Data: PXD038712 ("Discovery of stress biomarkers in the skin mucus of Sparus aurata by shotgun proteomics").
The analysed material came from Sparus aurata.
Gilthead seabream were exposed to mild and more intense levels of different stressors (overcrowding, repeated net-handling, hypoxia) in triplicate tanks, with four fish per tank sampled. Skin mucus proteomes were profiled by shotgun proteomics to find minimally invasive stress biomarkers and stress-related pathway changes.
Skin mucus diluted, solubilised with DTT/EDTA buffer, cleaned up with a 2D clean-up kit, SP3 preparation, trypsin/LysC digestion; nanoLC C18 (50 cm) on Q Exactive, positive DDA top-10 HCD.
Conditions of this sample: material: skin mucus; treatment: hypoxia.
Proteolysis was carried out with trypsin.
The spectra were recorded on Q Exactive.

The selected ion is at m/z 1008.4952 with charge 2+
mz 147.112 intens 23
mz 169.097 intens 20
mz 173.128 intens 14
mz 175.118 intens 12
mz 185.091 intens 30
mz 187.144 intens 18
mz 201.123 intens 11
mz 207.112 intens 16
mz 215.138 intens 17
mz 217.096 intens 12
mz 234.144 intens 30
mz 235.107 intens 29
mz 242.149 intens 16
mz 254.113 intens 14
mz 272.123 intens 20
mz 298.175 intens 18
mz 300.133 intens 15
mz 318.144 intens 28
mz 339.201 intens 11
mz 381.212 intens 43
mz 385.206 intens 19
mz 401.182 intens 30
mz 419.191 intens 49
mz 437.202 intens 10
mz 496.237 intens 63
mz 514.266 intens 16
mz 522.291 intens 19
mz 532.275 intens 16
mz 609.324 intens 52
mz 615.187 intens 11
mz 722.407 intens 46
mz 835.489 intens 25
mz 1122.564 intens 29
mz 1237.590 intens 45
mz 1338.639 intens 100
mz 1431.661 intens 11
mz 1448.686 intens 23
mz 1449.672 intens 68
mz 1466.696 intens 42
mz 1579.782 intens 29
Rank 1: FSTTLQTDDGDILLDFSK
Confidence: confident
Runners-up: none close
Modifications: none | Molecular formula: C89H138N20O33 | Monoisotopic mass: 2014.9735 Da | Error: +1.2 ppm | Matched intensity: 75% | Cleavages seen: 13 of 17 | Protein: Glucose-6-phosphate isomerase (GPI, A0A671TJT3) | Position in protein: 65-82 | Residues whose order the peaks leave open: F1-S2, D9-D11
Annotation: y1 = 147.11 | y2 = 234.14 | y3 = 381.21 | y4 = 496.24 | y5 = 609.32 | y6 = 722.41 | y7 = 835.49 | y10 = 1122.56 | y11 = 1237.59 | y12 = 1338.64 | y13 = 1466.70 | y14 = 1579.78 | b2 = 235.11 | b4 = 437.20 | y13-H2O = 1448.69 | y13-NH3 = 1449.67 | b2-H2O = 217.10 | b3-H2O = 318.14 | b4-H2O = 419.19 | b5-H2O = 532.28 | a2 = 207.11 | TL-CO internal = 187.14 | TL internal = 215.14 | LQ internal = 242.15